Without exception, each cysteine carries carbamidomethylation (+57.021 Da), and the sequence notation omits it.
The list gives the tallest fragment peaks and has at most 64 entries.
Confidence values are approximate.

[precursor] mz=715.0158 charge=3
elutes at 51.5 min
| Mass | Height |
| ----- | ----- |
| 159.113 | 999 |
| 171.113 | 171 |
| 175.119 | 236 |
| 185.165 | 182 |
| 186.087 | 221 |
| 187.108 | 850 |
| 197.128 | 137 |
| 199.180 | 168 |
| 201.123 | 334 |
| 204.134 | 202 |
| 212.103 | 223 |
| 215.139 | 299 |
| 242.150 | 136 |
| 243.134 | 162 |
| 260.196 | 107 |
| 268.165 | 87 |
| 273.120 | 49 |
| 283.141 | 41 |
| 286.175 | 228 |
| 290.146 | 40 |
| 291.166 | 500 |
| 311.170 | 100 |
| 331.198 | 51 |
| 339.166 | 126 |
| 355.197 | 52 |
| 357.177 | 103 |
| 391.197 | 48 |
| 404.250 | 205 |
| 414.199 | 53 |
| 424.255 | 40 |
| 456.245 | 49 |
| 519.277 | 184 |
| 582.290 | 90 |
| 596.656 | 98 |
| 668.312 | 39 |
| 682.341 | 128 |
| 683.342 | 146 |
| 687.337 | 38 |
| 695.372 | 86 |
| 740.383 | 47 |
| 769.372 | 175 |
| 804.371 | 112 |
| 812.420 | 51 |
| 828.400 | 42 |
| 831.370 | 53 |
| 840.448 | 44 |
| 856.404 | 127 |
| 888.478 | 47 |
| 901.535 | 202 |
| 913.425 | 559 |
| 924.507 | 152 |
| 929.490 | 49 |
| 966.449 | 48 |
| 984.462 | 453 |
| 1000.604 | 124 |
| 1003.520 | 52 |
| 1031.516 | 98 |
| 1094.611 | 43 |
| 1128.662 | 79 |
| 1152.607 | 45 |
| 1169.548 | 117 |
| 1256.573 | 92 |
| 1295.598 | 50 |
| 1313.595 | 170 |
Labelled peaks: 204.134 is y2 +GK, 291.166 is y3 +S, 404.250 is y4 +I, 519.277 is y5 +D, 682.341 is y6 +Y, 769.372 is y7 +S, 856.404 is y8 +S, 913.425 is y9 +G, 984.462 is y10 +A, 1169.548 is y12 +GQ, 1256.573 is y13 +S, 1313.595 is y14 +G, 187.108 is b2 +SV, 286.175 is b3 +V, 1031.516 is b11, 966.449 is y10-H2O, 268.165 is b3-H2O, 355.197 is b4-H2O, 456.245 is b5-H2O, 159.113 is a2, 1003.520 is a11, 171.113 is internal-GL, 186.087 is internal-GQ, 201.123 is internal-IS, 273.120 is internal-SGQ
ID: SVVSTGLWGSGQAGSSYDISGK, probability 0.99
Modifications: none | Chemical formula: C92H143N25O34 | Error: +1.2 ppm | Intensity explained: 61% | Bonds covered: 15 of 21 | Precursor neutral mass: 2142.026 Da

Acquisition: Cleaved with trypsin. Acquisition was done on Q Exactive HF.